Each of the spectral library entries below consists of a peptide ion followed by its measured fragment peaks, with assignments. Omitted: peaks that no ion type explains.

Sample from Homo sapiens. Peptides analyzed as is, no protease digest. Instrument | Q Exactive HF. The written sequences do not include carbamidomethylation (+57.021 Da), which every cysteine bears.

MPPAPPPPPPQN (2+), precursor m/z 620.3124
• mz 104.054 | y 8 | ann imm. M
• mz 133.061 | y 13 | ann y1
• mz 195.113 | y 9 | ann internal PP
• mz 201.106 | y 7 | ann a2
• mz 226.119 | y 16 | ann internal PQ
• mz 229.101 | y 6 | ann b2
• mz 244.093 | y 6 | ann y2-17
• mz 266.150 | y 11 | ann internal PPA
• mz 323.172 | y 10 | ann internal PPQ
• mz 326.154 | y 9 | ann b3
• mz 341.146 | y 7 | ann y3-17
• mz 358.173 | y 22 | ann y3
• mz 369.196 | y 8 | ann a4
• mz 397.191 | y 12 | ann b4
• mz 420.225 | y 5 | ann internal PPPQ
• mz 438.198 | y 10 | ann y4-17
• mz 455.225 | y 46 | ann y4
• mz 460.256 | y 5 | ann internal PPAPP
• mz 494.243 | y 18 | ann b5
• mz 517.280 | y 5 | ann internal PPPPQ
• mz 552.277 | y 21 | ann y5
• mz 591.296 | y 65 | ann b6
• mz 632.308 | y 8 | ann y6-17
• mz 649.331 | y 41 | ann y6
• mz 660.354 | y 8 | ann a7
• mz 688.350 | y 100 | ann b7
• mz 746.382 | y 5 | ann y7
• mz 757.407 | y 11 | ann a8
• mz 785.403 | y 36 | ann b8
• mz 843.436 | y 15 | ann y8
Assignment confidence: very strong, 99%

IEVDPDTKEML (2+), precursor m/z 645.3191
• mz 104.053 | y 6 | ann imm. M
• mz 132.102 | y 6 | ann y1
• mz 215.139 | y 44 | ann a2
• mz 243.134 | y 100 | ann b2
• mz 263.142 | y 5 | ann y2
• mz 314.136 | y 5 | ann internal PDT
• mz 342.202 | y 6 | ann b3
• mz 417.208 | y 16 | ann y7^2
• mz 442.229 | y 8 | ann internal PDTK
• mz 457.229 | y 8 | ann b4
• mz 520.280 | y 7 | ann y4
• mz 571.272 | y 10 | ann internal PDTKE
• mz 621.327 | y 7 | ann y5
• mz 702.314 | y 12 | ann internal PDTKEM
• mz 833.409 | y 64 | ann y7
• mz 948.432 | y 12 | ann y8
• mz 1027.491 | y 10 | ann b9
• mz 1047.503 | y 27 | ann y9
Assignment confidence: very strong, 99%